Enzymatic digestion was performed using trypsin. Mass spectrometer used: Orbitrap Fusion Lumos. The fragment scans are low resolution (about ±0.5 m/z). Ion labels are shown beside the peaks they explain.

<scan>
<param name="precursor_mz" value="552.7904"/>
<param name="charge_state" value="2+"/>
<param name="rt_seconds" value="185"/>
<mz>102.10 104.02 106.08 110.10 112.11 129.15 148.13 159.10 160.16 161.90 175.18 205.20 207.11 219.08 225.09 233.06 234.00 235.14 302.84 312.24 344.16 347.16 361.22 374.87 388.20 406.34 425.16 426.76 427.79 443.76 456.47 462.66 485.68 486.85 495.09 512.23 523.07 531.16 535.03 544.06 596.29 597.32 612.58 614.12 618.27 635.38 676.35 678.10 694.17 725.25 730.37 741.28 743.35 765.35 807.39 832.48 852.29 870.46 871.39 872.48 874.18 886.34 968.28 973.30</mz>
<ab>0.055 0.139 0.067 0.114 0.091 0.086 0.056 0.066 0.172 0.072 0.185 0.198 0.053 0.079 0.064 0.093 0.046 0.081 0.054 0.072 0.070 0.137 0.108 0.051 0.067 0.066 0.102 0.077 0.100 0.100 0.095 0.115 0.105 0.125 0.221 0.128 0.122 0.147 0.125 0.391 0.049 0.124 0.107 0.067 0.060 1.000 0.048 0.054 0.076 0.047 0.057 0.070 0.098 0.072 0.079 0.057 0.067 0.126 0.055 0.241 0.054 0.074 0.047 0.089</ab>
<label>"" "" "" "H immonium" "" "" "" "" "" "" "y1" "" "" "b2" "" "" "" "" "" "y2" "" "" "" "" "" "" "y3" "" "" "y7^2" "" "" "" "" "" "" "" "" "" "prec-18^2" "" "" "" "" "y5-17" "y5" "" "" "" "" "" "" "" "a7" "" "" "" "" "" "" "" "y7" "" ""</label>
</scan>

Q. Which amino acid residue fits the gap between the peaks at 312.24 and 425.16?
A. The match is leucine or isoleucine (L/I): gap 112.92, residue mass 113.08.

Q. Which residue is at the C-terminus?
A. That is arginine (R).

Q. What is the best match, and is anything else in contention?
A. {"M(ox)ANHPLLHR": 0.95}

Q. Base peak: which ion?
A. The ion observed at m/z 635.38 is y5. It represents the last 5 residues (PLLHR), charge 1+.